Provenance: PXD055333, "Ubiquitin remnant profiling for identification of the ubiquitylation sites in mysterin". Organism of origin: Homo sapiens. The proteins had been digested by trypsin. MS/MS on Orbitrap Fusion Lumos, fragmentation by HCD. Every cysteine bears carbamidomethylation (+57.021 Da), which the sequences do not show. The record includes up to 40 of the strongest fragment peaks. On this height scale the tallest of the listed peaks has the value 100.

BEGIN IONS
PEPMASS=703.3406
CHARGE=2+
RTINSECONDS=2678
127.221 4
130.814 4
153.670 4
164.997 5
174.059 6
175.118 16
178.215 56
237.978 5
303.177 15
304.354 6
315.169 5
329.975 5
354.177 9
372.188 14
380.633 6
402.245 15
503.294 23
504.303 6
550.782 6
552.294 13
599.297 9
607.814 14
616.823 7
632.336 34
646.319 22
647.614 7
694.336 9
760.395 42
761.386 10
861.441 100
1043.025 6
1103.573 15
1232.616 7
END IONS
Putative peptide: (ac)-MEK(gg)TQETVQR
Confidence: very high
Mods: acetylation on the N-terminus and a diglycine remnant of ubiquitin on K3
Elemental formula: C56H96N18O22S
Theoretical neutral mass: 1404.6667 Da
Precursor error: -0.1 ppm
Bonds covered: 9 of 9
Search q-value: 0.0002
Protein match: Geranylgeranyl pyrophosphate synthase (GGPS1, O95749)
Taxon: Homo sapiens
Annotated peaks:
174.06: b1
175.12: y1
303.18: y2
372.19: y6-NH3^2
402.25: y3
503.29: y4
552.29: y8^2
607.81: y9-H2O^2
632.34: y5
694.34: precursor-H2O^2
760.40: y6
861.44: y7
1103.57: y8
1232.62: y9